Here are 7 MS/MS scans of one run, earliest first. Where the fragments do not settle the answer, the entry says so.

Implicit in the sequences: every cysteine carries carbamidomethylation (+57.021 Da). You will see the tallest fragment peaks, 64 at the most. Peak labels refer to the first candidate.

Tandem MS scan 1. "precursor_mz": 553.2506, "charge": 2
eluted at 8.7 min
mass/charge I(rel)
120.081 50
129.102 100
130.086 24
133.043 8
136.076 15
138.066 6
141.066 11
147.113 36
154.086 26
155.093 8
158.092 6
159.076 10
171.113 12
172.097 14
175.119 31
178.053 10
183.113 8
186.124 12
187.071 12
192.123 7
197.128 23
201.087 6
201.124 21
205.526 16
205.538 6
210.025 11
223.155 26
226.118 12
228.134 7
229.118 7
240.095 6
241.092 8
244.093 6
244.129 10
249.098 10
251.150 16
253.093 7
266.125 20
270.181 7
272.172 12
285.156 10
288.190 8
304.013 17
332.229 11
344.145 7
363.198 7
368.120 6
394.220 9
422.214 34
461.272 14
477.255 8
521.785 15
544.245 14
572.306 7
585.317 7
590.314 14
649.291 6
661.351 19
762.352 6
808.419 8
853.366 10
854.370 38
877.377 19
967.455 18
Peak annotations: 120.081 Imm-F | 175.119 y1 | 201.124 a2 | 877.377 y7 | 544.245 prec-H2O 2+ | 363.198 y3 | 229.118 b2 | 344.145 b3 | 762.352 y6 | 158.092 y1-NH3
Putative IDs:
1. VEDFDHTSR - 95%
Modifications: none; Backbone bonds with an ion: 4 of 8; Protein's organism: Homo sapiens; Neutral mass: 1104.487 Da

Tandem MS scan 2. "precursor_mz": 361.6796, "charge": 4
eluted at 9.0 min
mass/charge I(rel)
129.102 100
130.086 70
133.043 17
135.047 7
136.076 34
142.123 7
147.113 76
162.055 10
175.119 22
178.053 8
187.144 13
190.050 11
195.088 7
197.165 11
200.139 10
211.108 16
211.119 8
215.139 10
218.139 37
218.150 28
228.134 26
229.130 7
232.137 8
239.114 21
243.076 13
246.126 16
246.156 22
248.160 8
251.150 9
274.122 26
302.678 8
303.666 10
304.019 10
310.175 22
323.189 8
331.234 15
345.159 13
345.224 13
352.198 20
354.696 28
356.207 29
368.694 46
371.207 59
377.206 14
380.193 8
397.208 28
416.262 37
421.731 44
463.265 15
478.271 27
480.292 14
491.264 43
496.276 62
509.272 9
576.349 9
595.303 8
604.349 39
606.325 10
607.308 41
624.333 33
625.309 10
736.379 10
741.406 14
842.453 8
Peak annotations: no assignments
Putative IDs: unidentified
Neutral mass: 1442.689 Da
Part of the spectrum fits: KLTHLCLAK (3+), giving 147.113 y1 | 218.150 y2 | 331.234 y3 | 480.292 b4 | 491.264 y4 | 604.349 y5 | 741.406 y6 | 842.453 y7

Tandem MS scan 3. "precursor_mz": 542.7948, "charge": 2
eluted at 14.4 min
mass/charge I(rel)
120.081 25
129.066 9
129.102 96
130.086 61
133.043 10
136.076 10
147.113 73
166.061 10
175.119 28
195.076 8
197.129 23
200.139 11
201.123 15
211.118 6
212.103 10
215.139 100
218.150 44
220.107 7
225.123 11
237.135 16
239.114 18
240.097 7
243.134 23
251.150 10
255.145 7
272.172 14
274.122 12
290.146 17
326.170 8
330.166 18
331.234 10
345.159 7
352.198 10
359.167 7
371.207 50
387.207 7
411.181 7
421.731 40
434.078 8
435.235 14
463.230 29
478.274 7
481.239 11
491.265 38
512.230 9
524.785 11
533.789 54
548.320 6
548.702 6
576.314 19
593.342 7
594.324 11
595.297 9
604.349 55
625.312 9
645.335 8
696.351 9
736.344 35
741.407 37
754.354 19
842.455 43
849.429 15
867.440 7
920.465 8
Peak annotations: 215.139 a2 | 129.102 y1-H2O | 147.113 y1 | 130.086 y1-NH3 | 604.349 y5 | 533.789 prec-H2O 2+ | 371.207 y6 2+ | 218.150 y2 | 842.455 y7 | 421.731 y7 2+ | 491.265 y4 | 741.407 y6 | 736.344 b6-H2O | 463.230 b4-H2O | 243.134 b2 | 754.354 b6 | 576.314 b5-H2O | 239.114 int TH | 849.429 b7-H2O | 201.123 y2-NH3 | 274.122 int LC | 200.139 y2-H2O | 225.123 b2-H2O | 594.324 b5 | 481.239 b4 | 331.234 y3 | 133.043 Imm-C(cam) | 251.150 int HL | 352.198 int LTH | 512.230 int THLC | 920.465 b8-H2O | 326.170 b3-H2O | 867.440 b7 | 478.274 y8 2+ | 387.207 int LCL | 345.159 int CLA | 411.181 int HLC | 211.118 int TH-CO
Putative IDs:
1. ELTHLCLAK - 99%
Modifications: only the fixed ones; Backbone bonds with an ion: 8 of 8; Protein's organism: Homo sapiens; Neutral mass: 1083.575 Da

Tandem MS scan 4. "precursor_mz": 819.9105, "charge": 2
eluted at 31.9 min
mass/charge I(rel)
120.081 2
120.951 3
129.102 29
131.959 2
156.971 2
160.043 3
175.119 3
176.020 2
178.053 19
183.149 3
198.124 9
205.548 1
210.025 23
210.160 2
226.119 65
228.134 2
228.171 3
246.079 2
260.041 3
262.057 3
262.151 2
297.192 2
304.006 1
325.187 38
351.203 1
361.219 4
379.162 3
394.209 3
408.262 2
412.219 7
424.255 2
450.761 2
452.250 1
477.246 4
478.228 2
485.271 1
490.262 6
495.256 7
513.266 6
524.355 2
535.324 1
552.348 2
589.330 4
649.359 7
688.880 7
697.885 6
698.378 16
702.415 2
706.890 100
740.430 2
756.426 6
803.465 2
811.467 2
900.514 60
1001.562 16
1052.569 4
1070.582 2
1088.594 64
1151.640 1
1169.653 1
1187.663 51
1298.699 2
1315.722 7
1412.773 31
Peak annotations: 129.102 y1-H2O | 120.081 Imm-F | 351.203 y3 | 452.250 y4
Putative IDs:
1. KFMLQWESHTFGK - 60%
Neutral mass: 1637.806 Da
Apparently also in the isolation window: KVPQVSTPTLVEVSR (2+), giving 175.119 y1 | 228.171 b2 | 262.151 y2 | 361.219 y3 | 490.262 y4 | 552.348 b5 | 589.330 y5 | 702.415 y6 | 740.430 b7 | 803.465 y7 | 900.514 y8 | 1001.562 y9 | 1088.594 y10 | 1187.663 y11 | 1315.722 y12 | 1412.773 y13

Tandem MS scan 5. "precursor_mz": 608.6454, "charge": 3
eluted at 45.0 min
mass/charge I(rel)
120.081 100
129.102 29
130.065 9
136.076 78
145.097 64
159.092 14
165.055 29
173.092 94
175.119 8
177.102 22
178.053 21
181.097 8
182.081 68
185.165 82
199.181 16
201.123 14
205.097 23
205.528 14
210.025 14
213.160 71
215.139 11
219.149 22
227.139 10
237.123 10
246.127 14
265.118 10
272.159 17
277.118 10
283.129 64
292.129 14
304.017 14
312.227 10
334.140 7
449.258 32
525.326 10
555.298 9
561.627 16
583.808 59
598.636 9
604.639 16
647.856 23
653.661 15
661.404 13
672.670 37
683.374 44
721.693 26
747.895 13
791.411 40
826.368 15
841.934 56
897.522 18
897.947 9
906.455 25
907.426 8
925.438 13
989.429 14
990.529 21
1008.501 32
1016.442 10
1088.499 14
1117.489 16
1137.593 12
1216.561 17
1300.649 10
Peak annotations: 185.165 a2 | 136.076 Imm-Y | 213.160 b2 | 182.081 y1 | 283.129 y2 | 1137.593 b12 | 1300.649 b13 | 312.227 b3 | 265.118 y2-H2O
Putative IDs:
1. LVVTGSGEHASVYQITY - 90%
Modifications: none; Backbone bonds with an ion: 6 of 16; Protein's organism: Homo sapiens; Neutral mass: 1822.914 Da

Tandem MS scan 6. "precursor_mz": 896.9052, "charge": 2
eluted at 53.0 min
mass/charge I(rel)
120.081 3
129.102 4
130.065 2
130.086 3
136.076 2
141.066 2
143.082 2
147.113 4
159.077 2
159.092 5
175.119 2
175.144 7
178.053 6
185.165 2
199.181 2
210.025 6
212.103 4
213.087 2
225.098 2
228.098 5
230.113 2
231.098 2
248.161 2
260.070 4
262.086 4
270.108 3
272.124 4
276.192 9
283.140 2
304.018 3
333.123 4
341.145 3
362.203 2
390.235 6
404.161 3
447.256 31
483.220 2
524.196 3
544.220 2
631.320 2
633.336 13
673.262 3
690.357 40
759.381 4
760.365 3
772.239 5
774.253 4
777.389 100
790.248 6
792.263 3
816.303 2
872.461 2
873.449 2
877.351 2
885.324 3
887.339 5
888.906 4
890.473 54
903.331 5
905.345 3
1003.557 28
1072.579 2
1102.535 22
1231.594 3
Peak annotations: no assignments
Putative IDs: no confident match
Neutral mass: 1791.796 Da

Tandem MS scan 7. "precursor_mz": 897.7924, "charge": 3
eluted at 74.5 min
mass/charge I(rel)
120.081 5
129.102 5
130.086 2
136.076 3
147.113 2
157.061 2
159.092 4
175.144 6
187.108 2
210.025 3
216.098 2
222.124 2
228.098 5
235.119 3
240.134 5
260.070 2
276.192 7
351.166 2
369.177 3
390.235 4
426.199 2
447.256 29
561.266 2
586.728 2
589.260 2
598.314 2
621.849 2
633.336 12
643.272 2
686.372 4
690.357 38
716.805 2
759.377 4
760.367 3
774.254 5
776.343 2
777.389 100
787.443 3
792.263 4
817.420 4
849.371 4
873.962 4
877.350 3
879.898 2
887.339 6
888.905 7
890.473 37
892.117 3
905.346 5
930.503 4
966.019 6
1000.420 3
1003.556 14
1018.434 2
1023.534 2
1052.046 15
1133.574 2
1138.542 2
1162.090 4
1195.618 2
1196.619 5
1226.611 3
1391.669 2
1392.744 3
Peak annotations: 1052.046 y19 2+ | 966.019 y17 2+ | 240.134 b2 | 120.081 Imm-F | 873.962 y15 2+ | 1162.090 y21 2+ | 817.420 y14 2+ | 930.503 y16 2+ | 686.372 y12 2+ | 892.117 prec-NH3 3+ | 136.076 Imm-Y | 787.443 y7 | 1226.611 y22 2+ | 369.177 b3 | 561.266 a5 | 1023.534 y18 2+ | 351.166 b3-H2O | 1133.574 y20 2+ | 426.199 b4 | 621.849 y11 2+ | 589.260 b5 | 222.124 b2-H2O
Putative IDs:
1. [Gln->pyro-Glu]-QKEGYGDALLFDELRADQLLSNGR - 90%
Modifications: cyclisation to pyroglutamate on the N-terminus; Backbone bonds with an ion: 12 of 23; Protein's organism: Homo sapiens; Neutral mass: 2690.355 Da

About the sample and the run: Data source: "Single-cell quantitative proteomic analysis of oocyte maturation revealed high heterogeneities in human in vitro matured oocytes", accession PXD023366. The sample is from Homo sapiens. The peptides result from digestion with trypsin. Peptides were fragmented with HCD and the spectra were recorded on Q Exactive HF.